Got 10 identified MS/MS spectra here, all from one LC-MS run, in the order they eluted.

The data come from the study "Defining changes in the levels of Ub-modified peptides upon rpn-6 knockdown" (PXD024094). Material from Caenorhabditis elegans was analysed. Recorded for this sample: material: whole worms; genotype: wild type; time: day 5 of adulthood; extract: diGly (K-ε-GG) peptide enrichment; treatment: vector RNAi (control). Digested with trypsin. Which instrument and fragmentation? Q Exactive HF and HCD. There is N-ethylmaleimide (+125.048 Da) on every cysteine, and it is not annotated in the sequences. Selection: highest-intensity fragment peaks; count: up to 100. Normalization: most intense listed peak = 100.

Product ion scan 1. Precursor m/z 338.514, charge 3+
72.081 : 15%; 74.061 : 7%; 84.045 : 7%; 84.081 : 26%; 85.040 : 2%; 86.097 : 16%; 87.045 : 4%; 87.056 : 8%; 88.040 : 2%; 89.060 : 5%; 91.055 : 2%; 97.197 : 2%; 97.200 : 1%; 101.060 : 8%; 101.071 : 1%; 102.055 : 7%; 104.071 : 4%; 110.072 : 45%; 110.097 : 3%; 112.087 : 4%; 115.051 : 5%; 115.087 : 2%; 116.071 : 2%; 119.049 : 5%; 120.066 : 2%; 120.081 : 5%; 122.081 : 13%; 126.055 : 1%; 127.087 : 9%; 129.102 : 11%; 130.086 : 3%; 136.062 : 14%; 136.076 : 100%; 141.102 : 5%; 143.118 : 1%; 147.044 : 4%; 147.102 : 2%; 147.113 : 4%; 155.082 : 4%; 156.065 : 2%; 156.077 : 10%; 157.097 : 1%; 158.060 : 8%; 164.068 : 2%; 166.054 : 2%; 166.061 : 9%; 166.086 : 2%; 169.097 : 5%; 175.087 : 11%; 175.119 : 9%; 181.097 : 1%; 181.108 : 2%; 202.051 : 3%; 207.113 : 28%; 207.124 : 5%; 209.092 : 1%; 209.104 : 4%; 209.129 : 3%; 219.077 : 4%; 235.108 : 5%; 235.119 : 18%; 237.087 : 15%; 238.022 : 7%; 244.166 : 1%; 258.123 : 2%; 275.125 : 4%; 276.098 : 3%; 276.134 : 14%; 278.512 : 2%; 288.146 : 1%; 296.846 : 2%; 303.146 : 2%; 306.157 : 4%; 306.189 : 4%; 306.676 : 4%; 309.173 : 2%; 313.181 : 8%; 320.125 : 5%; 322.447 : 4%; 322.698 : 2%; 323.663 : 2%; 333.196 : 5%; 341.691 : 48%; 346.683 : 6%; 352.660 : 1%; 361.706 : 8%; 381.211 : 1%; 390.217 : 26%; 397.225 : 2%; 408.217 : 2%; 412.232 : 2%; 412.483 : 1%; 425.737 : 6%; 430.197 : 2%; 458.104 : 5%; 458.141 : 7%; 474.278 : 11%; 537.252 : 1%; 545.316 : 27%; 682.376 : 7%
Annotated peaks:
110.072,imm(H)
112.087,imm(R-NH3)
136.076,imm(Y)
141.102,AP-CO internal
169.097,AP internal
175.119,y1
181.108,HA-CO internal
207.113,a2
207.124,PH-CO internal
209.104,HA internal
235.108,b2
235.119,PH internal
306.157,APH internal
341.691,y5++
390.217,y6++
425.737,y7++
474.278,y3
545.316,y4
682.376,y5
Peptide: YAPHAGK[GG]R (99%)

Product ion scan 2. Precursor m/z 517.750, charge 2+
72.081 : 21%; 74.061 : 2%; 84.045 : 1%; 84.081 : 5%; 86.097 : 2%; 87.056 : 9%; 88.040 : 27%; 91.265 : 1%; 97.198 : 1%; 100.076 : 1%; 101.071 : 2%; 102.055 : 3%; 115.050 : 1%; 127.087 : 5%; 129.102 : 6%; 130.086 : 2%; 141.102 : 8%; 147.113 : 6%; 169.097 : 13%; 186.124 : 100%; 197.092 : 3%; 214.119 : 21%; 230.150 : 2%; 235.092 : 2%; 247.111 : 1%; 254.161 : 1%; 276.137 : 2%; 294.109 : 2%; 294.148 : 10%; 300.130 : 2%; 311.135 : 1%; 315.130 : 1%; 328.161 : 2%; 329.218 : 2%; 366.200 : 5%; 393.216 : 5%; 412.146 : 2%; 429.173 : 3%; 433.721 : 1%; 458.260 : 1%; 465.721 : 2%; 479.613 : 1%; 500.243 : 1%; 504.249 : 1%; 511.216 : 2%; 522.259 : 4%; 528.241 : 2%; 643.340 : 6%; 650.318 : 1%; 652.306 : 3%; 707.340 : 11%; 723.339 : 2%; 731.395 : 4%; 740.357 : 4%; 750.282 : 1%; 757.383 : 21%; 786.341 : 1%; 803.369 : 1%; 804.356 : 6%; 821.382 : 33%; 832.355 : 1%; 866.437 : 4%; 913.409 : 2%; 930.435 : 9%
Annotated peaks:
72.081,imm(V)
84.045,imm(E-H2O)
84.081,imm(K-NH3)
87.056,a1
101.071,imm(Q)
102.055,imm(E)
129.102,y1-H2O
130.086,y1-NH3
147.113,y1
186.124,a2
197.092,b2-NH3
214.119,b2
230.150,y2-CH4SO
247.111,VM[Oxidation] internal
276.137,y2-H2O
294.148,y2
300.130,NGQ internal
311.135,b3-NH3
315.130,GQE internal
328.161,b3
329.218,y3-CH4SO
393.216,y3
429.173,NGQE internal
458.260,y4-CH4SO
504.249,y4-H2O
522.259,y4
643.340,y6-CH4SO
650.318,y5
707.340,y6
723.339,b7-H2O
757.383,y7-CH4SO
803.369,y7-H2O
804.356,y7-NH3
821.382,y7
Peptide: NVNGQEVM[Oxidation]K (99%)

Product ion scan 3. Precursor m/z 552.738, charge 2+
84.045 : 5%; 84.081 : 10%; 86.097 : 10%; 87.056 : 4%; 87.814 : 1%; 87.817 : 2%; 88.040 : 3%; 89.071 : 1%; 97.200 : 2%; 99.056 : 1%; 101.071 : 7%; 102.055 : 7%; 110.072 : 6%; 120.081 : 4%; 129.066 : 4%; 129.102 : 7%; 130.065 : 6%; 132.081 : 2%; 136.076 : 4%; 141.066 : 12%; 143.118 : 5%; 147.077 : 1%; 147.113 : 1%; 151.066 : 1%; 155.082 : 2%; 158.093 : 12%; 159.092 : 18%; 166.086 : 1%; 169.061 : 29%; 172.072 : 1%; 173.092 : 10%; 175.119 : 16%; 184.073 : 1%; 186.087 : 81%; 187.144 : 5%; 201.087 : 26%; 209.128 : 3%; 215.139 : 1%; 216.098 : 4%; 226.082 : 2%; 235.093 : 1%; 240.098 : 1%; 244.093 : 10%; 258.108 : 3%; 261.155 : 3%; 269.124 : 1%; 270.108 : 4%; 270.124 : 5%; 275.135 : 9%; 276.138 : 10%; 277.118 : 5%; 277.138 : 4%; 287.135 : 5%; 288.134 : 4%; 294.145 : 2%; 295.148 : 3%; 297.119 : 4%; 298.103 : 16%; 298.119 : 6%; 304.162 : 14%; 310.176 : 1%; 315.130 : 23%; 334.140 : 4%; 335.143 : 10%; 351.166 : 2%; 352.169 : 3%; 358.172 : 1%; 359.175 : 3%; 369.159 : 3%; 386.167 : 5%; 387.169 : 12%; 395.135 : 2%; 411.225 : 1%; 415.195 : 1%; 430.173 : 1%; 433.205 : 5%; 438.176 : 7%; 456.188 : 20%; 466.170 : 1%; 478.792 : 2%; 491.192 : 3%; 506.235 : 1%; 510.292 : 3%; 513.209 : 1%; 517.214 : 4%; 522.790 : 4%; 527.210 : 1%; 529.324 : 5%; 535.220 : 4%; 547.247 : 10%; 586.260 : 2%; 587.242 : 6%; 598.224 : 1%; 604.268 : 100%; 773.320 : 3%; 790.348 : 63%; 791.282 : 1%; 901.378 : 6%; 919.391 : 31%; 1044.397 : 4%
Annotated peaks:
84.045,imm(E-H2O)
87.056,imm(N)
102.055,imm(E)
158.093,a2
159.092,imm(W)
169.061,b2-NH3
172.072,GN internal
175.119,y1
186.087,b2
216.098,NE-CO internal
226.082,NE-H2O internal
244.093,NE internal
287.135,a3
297.119,b3-H2O
298.103,b3-NH3
304.162,y2
315.130,b3
387.169,y6-NH3++
415.195,y3-H2O
430.173,NEW internal
433.205,y3
547.247,y4
586.260,y5-H2O
587.242,y5-NH3
604.268,y5
773.320,y6-NH3
790.348,y6
901.378,y7-H2O
919.391,y7
Peptide: ANEWGNEER (99%)

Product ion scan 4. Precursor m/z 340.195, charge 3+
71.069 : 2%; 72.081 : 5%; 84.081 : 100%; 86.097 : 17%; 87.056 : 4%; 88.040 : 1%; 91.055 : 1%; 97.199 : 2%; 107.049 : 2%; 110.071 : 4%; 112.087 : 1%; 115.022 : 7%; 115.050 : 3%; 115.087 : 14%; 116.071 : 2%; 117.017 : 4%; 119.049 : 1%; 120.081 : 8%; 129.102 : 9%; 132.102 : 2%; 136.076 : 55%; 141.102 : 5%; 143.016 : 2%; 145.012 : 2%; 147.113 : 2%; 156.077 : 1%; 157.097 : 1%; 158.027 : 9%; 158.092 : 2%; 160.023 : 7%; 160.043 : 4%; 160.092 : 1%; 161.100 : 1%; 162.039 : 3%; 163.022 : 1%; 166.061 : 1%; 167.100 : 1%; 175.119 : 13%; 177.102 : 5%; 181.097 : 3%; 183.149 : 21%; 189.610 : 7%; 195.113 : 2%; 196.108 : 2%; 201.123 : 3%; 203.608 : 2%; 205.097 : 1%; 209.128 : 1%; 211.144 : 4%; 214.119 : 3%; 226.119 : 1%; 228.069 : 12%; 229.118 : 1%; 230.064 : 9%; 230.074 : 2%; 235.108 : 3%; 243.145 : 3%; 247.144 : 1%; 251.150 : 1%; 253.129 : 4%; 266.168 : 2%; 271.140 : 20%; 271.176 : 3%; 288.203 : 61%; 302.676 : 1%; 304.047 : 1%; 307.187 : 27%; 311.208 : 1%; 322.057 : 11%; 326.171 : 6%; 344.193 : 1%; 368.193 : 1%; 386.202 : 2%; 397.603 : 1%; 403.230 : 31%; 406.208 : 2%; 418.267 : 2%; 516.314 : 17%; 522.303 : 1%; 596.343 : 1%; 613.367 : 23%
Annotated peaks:
72.081,imm(V)
84.081,imm(K-NH3)
86.097,imm(L/I)
112.087,imm(R-NH3)
136.076,imm(Y)
158.092,y1-NH3
175.119,y1
203.608,b4++
307.187,y5++
386.202,y3-NH3
403.230,y3
406.208,b4
516.314,y4
596.343,y5-NH3
613.367,y5
Peptide: KYGGPLEVR (95%)

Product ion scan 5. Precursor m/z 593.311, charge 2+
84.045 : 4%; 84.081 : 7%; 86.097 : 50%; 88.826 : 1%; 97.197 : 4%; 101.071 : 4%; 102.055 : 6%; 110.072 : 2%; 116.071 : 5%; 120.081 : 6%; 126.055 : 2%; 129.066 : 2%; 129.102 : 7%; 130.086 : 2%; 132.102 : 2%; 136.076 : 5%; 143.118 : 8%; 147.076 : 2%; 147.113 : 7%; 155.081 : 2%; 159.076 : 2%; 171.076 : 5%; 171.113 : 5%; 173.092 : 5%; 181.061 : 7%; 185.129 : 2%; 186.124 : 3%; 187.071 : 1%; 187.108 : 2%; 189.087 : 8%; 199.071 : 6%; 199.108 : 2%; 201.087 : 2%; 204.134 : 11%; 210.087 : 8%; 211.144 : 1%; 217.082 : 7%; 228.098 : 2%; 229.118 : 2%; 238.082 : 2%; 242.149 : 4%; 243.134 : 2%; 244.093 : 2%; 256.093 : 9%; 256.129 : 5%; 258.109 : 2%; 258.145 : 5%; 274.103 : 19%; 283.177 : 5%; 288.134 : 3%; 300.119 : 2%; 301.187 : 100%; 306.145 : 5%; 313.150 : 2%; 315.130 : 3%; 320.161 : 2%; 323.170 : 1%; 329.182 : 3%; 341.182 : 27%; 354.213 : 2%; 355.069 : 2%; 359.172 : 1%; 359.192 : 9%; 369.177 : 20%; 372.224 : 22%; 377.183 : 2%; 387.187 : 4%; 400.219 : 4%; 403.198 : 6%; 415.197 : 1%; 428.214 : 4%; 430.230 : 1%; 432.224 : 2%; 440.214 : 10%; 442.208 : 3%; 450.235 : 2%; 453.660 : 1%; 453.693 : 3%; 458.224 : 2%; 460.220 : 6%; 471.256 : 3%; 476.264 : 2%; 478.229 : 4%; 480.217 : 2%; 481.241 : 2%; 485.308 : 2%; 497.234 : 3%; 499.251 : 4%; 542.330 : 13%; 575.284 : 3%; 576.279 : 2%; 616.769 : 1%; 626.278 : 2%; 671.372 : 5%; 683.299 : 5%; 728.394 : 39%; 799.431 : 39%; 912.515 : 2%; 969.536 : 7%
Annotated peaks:
84.045,imm(E-H2O)
84.081,imm(K-NH3)
86.097,imm(L/I)
101.071,AG-CO internal
102.055,a1
129.066,AG internal
129.102,y1-H2O
130.086,y1-NH3
143.118,GL-CO internal
147.113,y1
155.081,PG internal
159.076,GE-CO internal
171.113,GL internal
185.129,LA internal
186.124,y2-H2O
187.071,GE internal
187.108,y2-NH3
189.087,a2
199.071,b2-H2O
204.134,y2
217.082,b2
242.149,GLA internal
244.093,GEG internal
256.093,b3-H2O
258.109,AGE internal
258.145,SGL internal
274.103,b3
283.177,y3-H2O
301.187,y3
315.130,AGEG internal
329.182,SGLA internal
354.213,y4-H2O
359.192,a4
369.177,b4-H2O
372.224,y4
387.187,b4
400.219,y9++
430.230,a5
440.214,b5-H2O
458.224,b5
476.264,y11-H2O++
485.308,y5
497.234,b6-H2O
542.330,y6
626.278,b7-H2O
671.372,y7
683.299,b8-H2O
728.394,y8
799.431,y9
912.515,y10
969.536,y11
Peptide: ESGLAGEGLAPGK (99%)

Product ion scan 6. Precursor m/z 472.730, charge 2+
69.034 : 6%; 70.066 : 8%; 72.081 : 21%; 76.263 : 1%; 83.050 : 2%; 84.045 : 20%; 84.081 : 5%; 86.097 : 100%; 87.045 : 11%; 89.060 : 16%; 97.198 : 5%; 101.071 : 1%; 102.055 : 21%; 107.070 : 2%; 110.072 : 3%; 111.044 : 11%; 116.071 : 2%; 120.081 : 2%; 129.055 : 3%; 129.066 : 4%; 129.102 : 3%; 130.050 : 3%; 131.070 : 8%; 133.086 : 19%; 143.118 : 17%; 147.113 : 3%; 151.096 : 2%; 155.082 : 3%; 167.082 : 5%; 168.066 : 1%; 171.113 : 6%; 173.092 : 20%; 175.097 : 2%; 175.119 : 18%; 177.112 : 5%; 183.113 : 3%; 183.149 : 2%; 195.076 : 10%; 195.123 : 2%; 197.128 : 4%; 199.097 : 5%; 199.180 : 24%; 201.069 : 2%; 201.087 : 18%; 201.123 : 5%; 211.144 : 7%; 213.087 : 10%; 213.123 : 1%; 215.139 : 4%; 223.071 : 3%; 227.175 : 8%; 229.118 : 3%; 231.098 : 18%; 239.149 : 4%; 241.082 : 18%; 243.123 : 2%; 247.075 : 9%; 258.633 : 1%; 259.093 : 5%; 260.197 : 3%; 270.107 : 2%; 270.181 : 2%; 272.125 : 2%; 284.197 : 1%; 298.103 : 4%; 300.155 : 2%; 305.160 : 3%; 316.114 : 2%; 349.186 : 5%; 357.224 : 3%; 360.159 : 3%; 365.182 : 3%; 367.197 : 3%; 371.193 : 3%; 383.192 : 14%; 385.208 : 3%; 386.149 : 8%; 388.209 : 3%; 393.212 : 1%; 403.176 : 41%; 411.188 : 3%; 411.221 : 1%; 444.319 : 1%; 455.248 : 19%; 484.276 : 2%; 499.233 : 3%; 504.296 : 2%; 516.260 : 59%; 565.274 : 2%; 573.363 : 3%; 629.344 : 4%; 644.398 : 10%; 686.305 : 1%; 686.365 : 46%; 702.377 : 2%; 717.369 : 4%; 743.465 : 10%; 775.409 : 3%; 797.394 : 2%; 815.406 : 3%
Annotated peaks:
84.045,imm(E-H2O)
86.097,imm(L/I)
102.055,a1
143.118,GL-CO internal
171.113,GL internal
175.119,y1
199.180,LI-CO internal
227.175,LI internal
231.098,a2
241.082,b2-H2O
259.093,b2
284.197,GLI internal
298.103,b3-H2O
300.155,EGL internal
316.114,b3
386.149,y2-NH3
403.176,y2
411.188,b4-H2O
499.233,y3-NH3
516.260,y3
629.344,y4
686.365,y5
797.394,y6-H2O
815.406,y6
Peptide: EEGLICR (99%)

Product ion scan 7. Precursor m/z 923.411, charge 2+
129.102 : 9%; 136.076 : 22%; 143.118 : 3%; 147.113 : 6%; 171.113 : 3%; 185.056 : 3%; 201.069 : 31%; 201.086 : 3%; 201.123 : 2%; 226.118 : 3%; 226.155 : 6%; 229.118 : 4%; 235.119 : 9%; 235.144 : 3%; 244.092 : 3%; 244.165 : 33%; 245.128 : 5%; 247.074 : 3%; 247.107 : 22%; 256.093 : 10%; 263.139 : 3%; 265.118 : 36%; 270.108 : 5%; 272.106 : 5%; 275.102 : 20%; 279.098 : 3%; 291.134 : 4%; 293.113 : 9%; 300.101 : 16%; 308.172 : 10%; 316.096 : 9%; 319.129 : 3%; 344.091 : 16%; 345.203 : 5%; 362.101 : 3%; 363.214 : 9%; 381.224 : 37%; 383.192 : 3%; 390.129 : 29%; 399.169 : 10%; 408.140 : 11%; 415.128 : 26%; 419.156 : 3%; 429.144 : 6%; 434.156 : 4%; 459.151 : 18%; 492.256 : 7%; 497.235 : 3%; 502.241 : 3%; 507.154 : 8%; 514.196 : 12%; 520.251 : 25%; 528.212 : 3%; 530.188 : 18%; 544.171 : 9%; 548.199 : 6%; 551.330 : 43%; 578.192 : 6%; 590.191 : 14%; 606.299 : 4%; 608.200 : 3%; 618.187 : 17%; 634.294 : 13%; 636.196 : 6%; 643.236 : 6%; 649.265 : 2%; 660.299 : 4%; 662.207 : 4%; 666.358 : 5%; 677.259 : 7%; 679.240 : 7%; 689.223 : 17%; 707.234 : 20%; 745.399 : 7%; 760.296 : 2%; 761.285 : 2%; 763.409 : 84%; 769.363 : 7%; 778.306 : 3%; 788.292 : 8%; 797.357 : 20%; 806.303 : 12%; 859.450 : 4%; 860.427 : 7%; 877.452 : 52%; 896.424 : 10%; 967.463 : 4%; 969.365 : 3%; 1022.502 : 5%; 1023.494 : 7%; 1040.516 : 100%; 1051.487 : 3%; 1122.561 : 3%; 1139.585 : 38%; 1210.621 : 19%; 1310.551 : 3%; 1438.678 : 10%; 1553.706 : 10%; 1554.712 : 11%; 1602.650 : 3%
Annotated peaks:
129.102,y1-H2O
136.076,imm(Y)
143.118,AV-CO internal
147.113,y1
171.113,AV internal
226.155,y2-H2O
235.119,HP internal
235.144,VY-CO internal
244.165,y2
263.139,VY internal
265.118,a2
270.108,PDG internal
272.106,CA-CO internal
275.102,b2-H2O
279.098,YD internal
293.113,b2
300.101,CA internal
308.172,GIH internal
316.096,DC-CO internal
344.091,DC internal
363.214,y3-H2O
381.224,y3
383.192,PDGI internal
390.129,b3-H2O
399.169,CAV internal
408.140,b3
415.128,DCA internal
507.154,YDC internal
514.196,DCAV internal
520.251,PDGIH internal
551.330,y5
578.192,YDCA internal
608.200,a4
618.187,b4-H2O
636.196,b4
666.358,y6
679.240,a5
689.223,b5-H2O
707.234,b5
745.399,y7-H2O
763.409,y7
778.306,a6
788.292,b6-H2O
806.303,b6
860.427,y8-NH3
877.452,y8
969.365,b7
1022.502,y9-H2O
1023.494,y9-NH3
1040.516,y9
1122.561,y10-NH3
1139.585,y10
1210.621,y11
1438.678,y12
1553.706,y13
1554.712,y13 13C
1602.650,b13
Peptide: EYDCAVYNPDGIHPK (99%)

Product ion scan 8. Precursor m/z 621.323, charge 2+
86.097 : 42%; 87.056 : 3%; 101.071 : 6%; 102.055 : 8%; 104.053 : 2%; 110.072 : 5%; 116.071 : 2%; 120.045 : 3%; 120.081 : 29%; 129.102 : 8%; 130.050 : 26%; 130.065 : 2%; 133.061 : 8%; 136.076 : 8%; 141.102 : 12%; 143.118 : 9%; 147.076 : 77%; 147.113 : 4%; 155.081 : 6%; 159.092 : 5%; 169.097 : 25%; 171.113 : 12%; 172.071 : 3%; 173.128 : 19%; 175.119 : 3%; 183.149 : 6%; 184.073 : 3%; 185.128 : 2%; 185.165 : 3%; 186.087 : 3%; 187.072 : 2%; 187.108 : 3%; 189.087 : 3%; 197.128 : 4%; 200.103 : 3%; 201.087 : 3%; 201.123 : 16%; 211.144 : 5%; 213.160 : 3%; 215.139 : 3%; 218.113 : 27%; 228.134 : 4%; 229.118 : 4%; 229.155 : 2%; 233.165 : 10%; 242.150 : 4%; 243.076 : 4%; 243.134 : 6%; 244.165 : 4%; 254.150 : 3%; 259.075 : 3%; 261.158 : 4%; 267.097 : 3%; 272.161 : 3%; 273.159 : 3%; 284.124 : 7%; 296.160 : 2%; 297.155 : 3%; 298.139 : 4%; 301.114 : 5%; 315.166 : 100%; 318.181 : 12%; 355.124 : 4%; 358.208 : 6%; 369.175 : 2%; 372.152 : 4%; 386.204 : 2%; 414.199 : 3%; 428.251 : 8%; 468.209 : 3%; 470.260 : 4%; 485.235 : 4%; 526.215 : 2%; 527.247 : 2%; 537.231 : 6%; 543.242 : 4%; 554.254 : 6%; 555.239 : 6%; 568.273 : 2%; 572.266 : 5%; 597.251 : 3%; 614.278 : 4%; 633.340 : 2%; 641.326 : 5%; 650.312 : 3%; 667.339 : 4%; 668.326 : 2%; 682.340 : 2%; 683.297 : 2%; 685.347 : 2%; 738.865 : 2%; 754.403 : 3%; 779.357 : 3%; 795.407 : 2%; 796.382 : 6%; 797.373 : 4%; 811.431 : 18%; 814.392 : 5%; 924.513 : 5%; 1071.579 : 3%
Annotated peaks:
86.097,imm(L/I)
87.056,imm(N)
101.071,imm(Q)
102.055,imm(E)
130.050,y1-NH3
141.102,PA-CO internal
147.076,y1
169.097,PA internal
172.071,NG internal
173.128,a2
183.149,IP-CO internal
185.128,IA internal
186.087,AN internal
187.072,GE internal
200.103,y2-H2O
201.087,y2-NH3
201.123,b2
211.144,IP internal
215.139,EI-CO internal
218.113,y2
243.134,EI internal
244.165,a3
254.150,b3-H2O
272.161,b3
297.155,y3-H2O
298.139,y3-NH3
301.114,NGE internal
315.166,y3
358.208,a4
369.175,b4-NH3
372.152,ANGE internal
386.204,b4
414.199,NGEI internal
428.251,y4
554.254,b6-H2O
555.239,b6-NH3
572.266,b6
667.339,b7-H2O
668.326,b7-NH3
685.347,b7
796.382,b8-H2O
797.373,b8-NH3
814.392,b8
Peptide: SIANGEIEIPAQ (99%)

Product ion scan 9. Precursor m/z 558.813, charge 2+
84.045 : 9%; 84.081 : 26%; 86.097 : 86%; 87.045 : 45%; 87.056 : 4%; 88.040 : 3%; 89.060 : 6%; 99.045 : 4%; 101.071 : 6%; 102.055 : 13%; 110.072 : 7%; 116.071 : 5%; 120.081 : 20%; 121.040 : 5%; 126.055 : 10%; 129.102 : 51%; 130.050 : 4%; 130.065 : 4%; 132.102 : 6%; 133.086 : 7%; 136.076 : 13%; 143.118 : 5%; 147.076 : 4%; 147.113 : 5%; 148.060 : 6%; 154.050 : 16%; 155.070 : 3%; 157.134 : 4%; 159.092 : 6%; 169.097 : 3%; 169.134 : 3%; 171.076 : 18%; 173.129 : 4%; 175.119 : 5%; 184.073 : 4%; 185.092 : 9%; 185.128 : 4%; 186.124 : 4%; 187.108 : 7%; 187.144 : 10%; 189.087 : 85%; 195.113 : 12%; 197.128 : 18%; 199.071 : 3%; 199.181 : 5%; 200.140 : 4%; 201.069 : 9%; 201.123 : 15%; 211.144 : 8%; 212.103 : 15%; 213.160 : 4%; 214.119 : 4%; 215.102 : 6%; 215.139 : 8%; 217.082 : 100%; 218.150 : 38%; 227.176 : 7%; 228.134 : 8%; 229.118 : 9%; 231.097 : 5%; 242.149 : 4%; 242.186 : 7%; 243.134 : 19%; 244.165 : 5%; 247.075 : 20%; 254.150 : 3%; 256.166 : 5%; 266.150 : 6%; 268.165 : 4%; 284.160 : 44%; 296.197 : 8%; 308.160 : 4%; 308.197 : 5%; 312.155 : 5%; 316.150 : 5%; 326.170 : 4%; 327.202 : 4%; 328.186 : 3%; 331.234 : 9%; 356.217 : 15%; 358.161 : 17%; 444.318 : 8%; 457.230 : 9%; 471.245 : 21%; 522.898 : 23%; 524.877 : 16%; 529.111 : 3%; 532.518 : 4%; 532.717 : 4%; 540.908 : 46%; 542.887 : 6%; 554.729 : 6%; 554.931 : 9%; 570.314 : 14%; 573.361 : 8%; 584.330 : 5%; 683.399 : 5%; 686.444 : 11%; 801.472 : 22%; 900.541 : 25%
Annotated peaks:
84.045,imm(E-H2O)
84.081,imm(K-NH3)
86.097,imm(L/I)
88.040,imm(D)
102.055,imm(E)
189.087,a2
199.071,b2-H2O
200.140,y2-H2O
201.123,y2-NH3
217.082,b2
218.150,y2
316.150,b3
328.186,VDL internal
331.234,y3
356.217,LEL internal
358.161,DLE internal
444.318,y4
457.230,EVDL internal
471.245,DLEL internal
573.361,y5
686.444,y6
801.472,y7
900.541,y8
Peptide: SEVDLELIKA (99%)

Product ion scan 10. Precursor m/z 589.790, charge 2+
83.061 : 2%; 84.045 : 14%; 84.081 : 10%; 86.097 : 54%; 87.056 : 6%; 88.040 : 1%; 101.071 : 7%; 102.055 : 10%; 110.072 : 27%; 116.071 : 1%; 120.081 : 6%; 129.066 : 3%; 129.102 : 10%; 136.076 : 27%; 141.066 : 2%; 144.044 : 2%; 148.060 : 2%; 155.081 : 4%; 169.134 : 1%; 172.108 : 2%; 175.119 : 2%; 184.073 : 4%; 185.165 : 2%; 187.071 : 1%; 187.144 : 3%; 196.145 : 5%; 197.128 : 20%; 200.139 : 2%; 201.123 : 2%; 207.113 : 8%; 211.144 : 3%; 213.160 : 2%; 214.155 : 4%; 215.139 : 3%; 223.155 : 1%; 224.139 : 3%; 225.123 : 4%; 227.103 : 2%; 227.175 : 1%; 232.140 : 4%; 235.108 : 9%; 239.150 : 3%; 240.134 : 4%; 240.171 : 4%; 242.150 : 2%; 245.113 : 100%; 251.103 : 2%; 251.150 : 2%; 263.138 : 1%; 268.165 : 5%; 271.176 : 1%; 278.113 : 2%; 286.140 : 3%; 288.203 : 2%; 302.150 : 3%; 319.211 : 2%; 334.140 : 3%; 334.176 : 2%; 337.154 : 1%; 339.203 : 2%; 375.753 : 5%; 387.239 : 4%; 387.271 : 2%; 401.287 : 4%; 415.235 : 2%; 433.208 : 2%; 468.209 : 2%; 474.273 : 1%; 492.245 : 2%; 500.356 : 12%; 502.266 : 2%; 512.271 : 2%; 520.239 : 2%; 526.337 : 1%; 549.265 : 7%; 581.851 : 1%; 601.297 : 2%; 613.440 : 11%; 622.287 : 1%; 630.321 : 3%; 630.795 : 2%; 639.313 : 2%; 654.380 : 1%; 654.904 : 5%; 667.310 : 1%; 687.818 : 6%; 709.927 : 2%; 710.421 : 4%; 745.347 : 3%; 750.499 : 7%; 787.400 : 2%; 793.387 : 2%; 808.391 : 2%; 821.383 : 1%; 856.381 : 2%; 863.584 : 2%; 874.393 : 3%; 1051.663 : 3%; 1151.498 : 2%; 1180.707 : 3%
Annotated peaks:
84.045,imm(E-H2O)
86.097,imm(L/I)
102.055,imm(E)
120.081,imm(F)
136.076,imm(Y)
148.060,y1
207.113,a2
227.103,y2-H2O
235.108,b2
245.113,y2
268.165,PGI internal
286.140,VGE internal
302.150,FPG internal
334.140,GEF internal
334.176,b3
415.235,FPGI internal
433.208,VGEF internal
492.245,a5
512.271,y5
520.239,b5
639.313,a6
667.310,b6
793.387,a8
821.383,b8
Peptide: AYVGEFPGIPE (99%)